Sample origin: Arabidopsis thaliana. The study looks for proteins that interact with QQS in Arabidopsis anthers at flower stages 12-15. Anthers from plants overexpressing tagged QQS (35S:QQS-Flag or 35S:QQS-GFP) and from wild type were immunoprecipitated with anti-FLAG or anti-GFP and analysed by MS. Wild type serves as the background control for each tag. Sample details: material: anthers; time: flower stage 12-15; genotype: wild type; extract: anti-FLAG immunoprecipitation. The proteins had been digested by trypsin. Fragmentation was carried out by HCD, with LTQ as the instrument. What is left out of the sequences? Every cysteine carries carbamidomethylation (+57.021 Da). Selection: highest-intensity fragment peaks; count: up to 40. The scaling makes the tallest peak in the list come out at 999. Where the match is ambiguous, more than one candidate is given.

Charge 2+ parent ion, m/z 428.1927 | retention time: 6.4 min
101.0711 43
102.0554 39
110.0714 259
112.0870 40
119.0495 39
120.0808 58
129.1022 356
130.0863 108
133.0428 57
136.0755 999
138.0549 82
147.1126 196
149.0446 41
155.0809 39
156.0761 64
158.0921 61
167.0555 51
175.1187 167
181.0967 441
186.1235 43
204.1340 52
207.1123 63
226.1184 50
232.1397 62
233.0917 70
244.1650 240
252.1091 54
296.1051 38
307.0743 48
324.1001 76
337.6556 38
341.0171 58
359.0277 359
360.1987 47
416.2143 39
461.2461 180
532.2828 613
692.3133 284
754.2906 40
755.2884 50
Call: YCATQGR, 0.99
Elemental formula: C34H54N12O12S; Theoretical neutral mass: 854.3705 Da; Share of listed intensity explained: 48%; Backbone bonds with an ion: 6 of 6; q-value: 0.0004; Precursor neutral mass: 854.371 Da; Order not shown by the fragments: none
Labelled peaks: 136.0755 [immonium Y], 532.2828 [y5], 692.3133 [y6], 461.2461 [y4], 175.1187 [y1], 324.1001 [b2], 232.1397 [y2], 158.0921 [y1-17], 133.0428 [immonium C(cam)], 360.1987 [y3], 101.0711 [immonium Q], 112.0870 [immonium R-17], 296.1051 [a2], 337.6556 [y6-18^2+]